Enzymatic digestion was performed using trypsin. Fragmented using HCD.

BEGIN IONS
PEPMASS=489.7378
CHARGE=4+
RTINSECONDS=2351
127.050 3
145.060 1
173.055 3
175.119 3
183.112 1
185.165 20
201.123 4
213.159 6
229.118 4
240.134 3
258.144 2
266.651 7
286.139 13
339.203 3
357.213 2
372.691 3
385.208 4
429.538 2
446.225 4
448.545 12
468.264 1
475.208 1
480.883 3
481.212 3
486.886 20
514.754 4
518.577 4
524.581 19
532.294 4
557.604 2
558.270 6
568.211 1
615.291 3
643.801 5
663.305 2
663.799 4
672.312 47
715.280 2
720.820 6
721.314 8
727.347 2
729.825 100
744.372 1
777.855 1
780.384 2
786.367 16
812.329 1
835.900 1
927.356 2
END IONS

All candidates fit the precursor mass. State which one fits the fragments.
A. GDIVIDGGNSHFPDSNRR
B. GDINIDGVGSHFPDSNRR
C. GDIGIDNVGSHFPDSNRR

A, GDIVIDGGNSHFPDSNRR.

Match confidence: firm, 99%
Peak labels: 175.119 y1, 532.294 y4, 266.651 y4^2+, 744.372 y6, 372.691 y6^2+, 446.225 y7^2+, 514.754 y8^2+, 558.270 y9^2+, 615.291 y10^2+, 643.801 y11^2+, 429.538 y11^3+, 672.312 y12^2+, 448.545 y12^3+, 729.825 y13^2+, 486.886 y13^3+, 786.367 y14^2+, 524.581 y14^3+, 835.900 y15^2+, 557.604 y15^3+, 173.055 b2, 286.139 b3, 385.208 b4, 727.347 y6-NH3, 663.305 y12-H2O^2+, 663.799 y12-NH3^2+, 720.820 y13-H2O^2+, 721.314 y13-NH3^2+, 777.855 y14-NH3^2+, 145.060 a2, 258.144 a3, 357.213 a4, 185.165 int IV-CO, 201.123 int DI-CO, 213.159 int IV, 229.118 int DI